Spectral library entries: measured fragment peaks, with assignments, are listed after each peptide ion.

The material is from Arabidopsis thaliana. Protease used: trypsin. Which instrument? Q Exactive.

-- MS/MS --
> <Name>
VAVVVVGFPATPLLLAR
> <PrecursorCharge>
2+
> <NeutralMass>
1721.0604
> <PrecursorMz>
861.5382
120.081(710) [immonium F] 129.103(547)
130.087(74) 136.076(600)
143.118(235) [a2+] 147.113(192)
155.082(109) 159.077(93)
159.092(125) 169.134(29)
171.113(438) [b2+] 171.150(141) [internal VV-CO]
173.128(61) 175.119(367) [y1+]
183.113(31) 183.149(186) [internal PL-CO]
187.071(106) 197.129(69)
199.145(222) [internal VV] 201.123(100)
211.144(190) [internal PL] 213.087(62)
215.138(64) 225.160(169)
227.103(32) 228.135(58)
242.150(98) 243.133(31)
258.144(31) 270.147(29) [internal PAT]
270.182(701) [b3+] 298.212(166) [internal VVV]
304.164(31) [internal VGF] 324.227(206) [internal PLL]
341.253(190) [a4+] 369.250(678) [b4+]
376.152(64) 426.272(60)
468.314(62) [b5+] 573.338(29)
611.327(68) 682.464(65) [y6+]
740.359(192) 741.373(30)
802.431(28) 841.404(102)
951.600(999) [y9+] 1050.524(163)
1098.665(177) [y10+] 1155.687(877) [y11+]
1254.755(422) [y12+] 1353.840(151) [y13+]
1354.846(158) [y13+ iso1]
ID confidence: 99%